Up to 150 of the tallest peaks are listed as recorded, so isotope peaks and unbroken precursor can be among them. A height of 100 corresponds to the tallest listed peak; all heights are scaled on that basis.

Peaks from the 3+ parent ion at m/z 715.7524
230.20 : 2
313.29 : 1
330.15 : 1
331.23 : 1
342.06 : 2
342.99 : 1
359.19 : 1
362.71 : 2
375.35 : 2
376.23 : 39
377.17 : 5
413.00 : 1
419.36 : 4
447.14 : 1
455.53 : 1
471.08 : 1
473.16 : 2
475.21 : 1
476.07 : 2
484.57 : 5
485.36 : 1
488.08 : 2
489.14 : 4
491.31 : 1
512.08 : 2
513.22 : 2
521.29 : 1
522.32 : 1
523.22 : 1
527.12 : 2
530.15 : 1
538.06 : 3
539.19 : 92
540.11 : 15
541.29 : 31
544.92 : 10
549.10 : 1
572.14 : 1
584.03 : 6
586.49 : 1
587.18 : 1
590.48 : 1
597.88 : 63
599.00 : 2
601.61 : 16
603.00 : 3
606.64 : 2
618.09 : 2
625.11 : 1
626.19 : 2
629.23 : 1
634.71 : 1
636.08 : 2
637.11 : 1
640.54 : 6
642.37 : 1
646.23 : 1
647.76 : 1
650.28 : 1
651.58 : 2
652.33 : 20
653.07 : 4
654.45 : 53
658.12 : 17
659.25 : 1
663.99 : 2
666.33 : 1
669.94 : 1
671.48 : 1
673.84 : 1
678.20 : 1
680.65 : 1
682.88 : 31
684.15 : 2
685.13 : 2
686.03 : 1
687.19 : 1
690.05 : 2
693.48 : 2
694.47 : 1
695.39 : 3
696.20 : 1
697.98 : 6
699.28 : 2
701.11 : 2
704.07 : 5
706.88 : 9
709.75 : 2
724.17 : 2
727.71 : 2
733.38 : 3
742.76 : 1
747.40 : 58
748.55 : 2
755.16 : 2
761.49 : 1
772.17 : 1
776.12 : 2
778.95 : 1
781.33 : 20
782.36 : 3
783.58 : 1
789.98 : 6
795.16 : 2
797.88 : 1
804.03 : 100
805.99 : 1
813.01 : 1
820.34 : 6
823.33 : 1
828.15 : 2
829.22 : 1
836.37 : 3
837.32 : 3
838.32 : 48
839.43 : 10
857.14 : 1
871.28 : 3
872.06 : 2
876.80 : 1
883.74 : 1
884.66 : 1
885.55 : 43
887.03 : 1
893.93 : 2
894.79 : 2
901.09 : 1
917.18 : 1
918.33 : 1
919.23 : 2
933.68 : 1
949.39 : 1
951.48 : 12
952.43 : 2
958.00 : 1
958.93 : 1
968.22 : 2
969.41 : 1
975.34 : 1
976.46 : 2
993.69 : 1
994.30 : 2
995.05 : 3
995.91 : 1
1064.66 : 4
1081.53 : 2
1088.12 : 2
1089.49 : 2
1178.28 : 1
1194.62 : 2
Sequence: [+229.1629]-DLEHLMLLIGELYK[+229.1629]
Estimated confidence: very high
Other candidates: none close
Modified residues: a TMT 6/10/11-plex tag on the N-terminus and a TMT 6/10/11-plex tag on K14; Mass error: +1.5 ppm; Cleavages seen: 9 of 13; Order not fixed by the main ion series: D1-L5
Peak assignments:
y1	376.23
y1 iso1	377.17
b6^2+	484.57
y2	539.19
y2 iso1	540.11
b7^2+	541.29
b8^2+	597.88
y3	652.33
b9^2+	654.45
b10^2+	682.88
b11^2+	747.40
y4	781.33
y4 iso1	782.36
b12^2+	804.03
b5	837.32
y5	838.32
y5 iso1	839.43
b13^2+	885.55
y6	951.48
y6 iso1	952.43
y7	1064.66

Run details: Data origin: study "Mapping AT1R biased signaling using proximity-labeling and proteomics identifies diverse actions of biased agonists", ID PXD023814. Sample species: Homo sapiens. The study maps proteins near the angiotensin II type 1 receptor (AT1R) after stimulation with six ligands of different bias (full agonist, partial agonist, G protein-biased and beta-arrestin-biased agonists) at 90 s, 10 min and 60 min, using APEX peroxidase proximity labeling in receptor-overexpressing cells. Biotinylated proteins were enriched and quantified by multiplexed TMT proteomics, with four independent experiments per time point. Recorded for this sample: material: cells (streptavidin-enriched proximity-labeled proteins); genotype: doxycycline-inducible AT1R-APEX overexpression; extract: biotin-streptavidin enrichment; method: TMT multiplexed labeling, Orbitrap. Proteolysis was carried out with trypsin. Fragmentation was carried out by CID. Fragment masses are of low resolution, good to about 0.5 m/z.